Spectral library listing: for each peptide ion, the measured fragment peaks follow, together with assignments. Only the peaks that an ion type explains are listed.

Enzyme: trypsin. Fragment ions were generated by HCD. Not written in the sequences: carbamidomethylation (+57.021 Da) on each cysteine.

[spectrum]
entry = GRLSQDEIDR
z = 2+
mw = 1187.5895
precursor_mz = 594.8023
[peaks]
158.092(9.9) y1-NH3
175.119(100.0) y1
197.104(34.8) b2-NH3
201.123(6.8) LS internal
214.130(13.6) b2
273.119(11.7) y2-NH3
290.142(8.1) y2
310.189(5.3) b3-NH3
388.184(14.9) y6²⁺
403.231(12.0) y3
532.273(35.3) y4
542.303(7.1) b5
557.780(9.9) y9-NH3²⁺
585.793(12.1) parent-H2O²⁺
586.292(19.1) parent-NH3²⁺
647.301(9.9) y5
657.332(47.9) b6
786.371(33.9) b7
862.387(33.0) y7
899.461(11.5) b8
975.462(23.5) y8
1014.479(50.0) b9
Assignment confidence: 0.99

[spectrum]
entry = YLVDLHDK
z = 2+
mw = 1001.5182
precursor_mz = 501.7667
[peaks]
110.071(13.1) imm H
129.102(100.0) y1-H2O
130.086(19.7) y1-NH3
136.076(42.8) imm Y
147.113(36.8) y1
249.160(22.5) a2
262.141(2.8) y2
277.154(5.2) b2
399.198(4.8) y3
512.283(8.1) y4
627.311(4.4) y5
726.369(10.1) y6
839.462(4.0) y7
Assignment confidence: 0.99

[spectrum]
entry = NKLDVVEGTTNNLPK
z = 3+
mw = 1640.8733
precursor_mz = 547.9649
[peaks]
229.095(17.0) NN internal
243.144(18.4) b2
244.166(80.8) y2
286.138(21.3) VEG internal
471.258(31.6) b4
570.324(100.0) b5
669.394(49.9) b6
686.381(36.5) y6
787.431(17.0) y7
844.455(36.7) y8
955.487(21.5) y9-H2O
973.508(17.4) y9
Assignment confidence: 0.99